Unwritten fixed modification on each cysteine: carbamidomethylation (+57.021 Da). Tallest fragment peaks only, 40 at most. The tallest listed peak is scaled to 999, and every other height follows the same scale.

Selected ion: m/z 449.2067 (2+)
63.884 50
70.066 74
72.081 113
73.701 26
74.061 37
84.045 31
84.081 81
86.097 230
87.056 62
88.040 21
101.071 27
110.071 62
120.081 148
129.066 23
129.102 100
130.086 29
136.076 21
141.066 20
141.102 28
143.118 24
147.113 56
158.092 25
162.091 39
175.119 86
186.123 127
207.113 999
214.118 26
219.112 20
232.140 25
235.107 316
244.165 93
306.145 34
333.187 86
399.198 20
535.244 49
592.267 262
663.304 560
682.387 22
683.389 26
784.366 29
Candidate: SFAGSDSAR (0.99)
Modifications: none
Calculated mass: 896.3988 Da
Bond coverage: 5 of 8
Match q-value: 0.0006
Annotated peaks:
imm D: 88.04
int AG-CO: 101.07
imm F: 120.08
int AG: 129.07
y1-NH3: 158.09
y1: 175.12
a2: 207.11
int FA: 219.11
b2: 235.11
b3: 306.15
y3: 333.19
y5: 535.24
y6: 592.27
y7: 663.30

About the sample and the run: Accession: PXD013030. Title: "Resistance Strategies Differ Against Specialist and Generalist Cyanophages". The protease here was trypsin. Fragmentation was carried out by HCD, with Q Exactive as the instrument.